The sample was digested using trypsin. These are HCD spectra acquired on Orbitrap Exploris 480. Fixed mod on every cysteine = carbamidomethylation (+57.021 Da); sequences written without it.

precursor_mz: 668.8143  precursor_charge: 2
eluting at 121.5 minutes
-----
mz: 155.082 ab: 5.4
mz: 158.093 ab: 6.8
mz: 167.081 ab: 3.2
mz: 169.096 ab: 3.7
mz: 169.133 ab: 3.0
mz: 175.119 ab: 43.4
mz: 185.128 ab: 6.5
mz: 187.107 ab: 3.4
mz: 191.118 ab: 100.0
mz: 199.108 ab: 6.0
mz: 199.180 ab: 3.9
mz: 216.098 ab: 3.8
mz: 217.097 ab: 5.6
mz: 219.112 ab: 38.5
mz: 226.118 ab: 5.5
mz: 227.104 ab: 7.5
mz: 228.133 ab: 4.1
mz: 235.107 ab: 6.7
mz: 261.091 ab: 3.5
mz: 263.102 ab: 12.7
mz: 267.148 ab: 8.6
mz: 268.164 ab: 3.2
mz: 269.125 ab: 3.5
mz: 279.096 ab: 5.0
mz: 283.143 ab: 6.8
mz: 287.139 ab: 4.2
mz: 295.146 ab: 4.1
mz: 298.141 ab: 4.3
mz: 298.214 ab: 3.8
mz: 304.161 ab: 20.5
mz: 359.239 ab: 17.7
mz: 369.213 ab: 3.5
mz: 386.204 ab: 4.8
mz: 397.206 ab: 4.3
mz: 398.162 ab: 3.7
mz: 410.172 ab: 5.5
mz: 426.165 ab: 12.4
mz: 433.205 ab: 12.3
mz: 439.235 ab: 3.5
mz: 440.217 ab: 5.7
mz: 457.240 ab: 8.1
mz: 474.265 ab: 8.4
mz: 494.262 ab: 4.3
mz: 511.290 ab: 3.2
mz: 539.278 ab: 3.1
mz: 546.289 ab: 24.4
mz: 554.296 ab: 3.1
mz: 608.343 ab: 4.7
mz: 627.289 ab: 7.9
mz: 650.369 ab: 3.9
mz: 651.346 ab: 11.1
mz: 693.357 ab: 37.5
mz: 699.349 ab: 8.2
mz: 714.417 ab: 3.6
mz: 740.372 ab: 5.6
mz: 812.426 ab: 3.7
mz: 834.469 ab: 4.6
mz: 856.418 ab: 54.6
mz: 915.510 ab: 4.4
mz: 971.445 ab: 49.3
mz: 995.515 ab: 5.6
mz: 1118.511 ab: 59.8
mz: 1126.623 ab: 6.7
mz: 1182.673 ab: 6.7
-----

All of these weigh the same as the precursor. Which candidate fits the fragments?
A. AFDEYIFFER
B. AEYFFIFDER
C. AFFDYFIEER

Best fit: C
For the b and y ions, the match counts are 4 for A, 2 for B and 9 for C.

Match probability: 99%
Identified fragments:
ion	m/z
y1-17	158.093
y1	175.119
a2	191.118
b2	219.112
FD-28 internal	235.107
FD internal	263.102
FF-28 internal	267.148
DY internal	279.096
y2-17	287.139
FF internal	295.146
y2	304.161
FFD internal	410.172
FDY internal	426.165
y3	433.205
y4	546.289
y5	693.357
y6	856.418
y7	971.445
y8	1118.511